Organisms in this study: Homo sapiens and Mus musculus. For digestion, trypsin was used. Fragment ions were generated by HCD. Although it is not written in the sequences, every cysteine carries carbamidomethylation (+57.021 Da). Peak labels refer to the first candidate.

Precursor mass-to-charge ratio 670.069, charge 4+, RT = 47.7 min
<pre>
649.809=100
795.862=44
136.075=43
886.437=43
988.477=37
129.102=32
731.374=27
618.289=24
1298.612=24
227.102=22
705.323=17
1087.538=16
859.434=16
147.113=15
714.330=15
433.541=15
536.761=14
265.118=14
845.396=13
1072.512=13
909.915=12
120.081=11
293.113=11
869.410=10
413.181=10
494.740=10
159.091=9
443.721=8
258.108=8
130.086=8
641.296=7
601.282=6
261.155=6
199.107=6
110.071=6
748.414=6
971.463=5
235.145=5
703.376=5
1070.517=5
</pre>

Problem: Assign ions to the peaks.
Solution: 147.113: y1 | 261.155: y2 | 886.437: y8 | 443.721: y8 2+ | 1072.512: y9 | 536.761: y9 2+ | 601.282: y10 2+ | 1298.612: y11 | 649.809: y11 2+ | 433.541: y11 3+ | 714.330: y12 2+ | 795.862: y13 2+ | 845.396: y14 2+ | 909.915: y15 2+ | 618.289: b5 | 731.374: b6 | 859.434: b7 | 988.477: b8 | 494.740: b8 2+ | 1087.538: b9 | 129.102: y1-H2O | 130.086: y1-NH3 | 869.410: y8-NH3 | 641.296: y11-NH3 2+ | 705.323: y12-H2O 2+ | 1070.517: b9-NH3 | 703.376: a6 | 199.107: int. EP-CO | 227.102: int. EP | 258.108: int. QE | 265.118: int. YE-CO | 293.113: int. YE | 413.181: int. PEW | 136.075: immonium Y | 159.091: immonium W

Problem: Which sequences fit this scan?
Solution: KLSECLQEVYEPEWPGRDEANK
Conf.: high, 99%

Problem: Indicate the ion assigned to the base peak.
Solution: Ion y11 2+ is the peak at m/z 649.809: the last 11 residues (PEWPGRDEANK), charge 2+.

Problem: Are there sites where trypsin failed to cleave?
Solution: The chain stayed uncut after K1 and R17, which makes 2.

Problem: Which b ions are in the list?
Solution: b5, b6, b7, b8 and b9.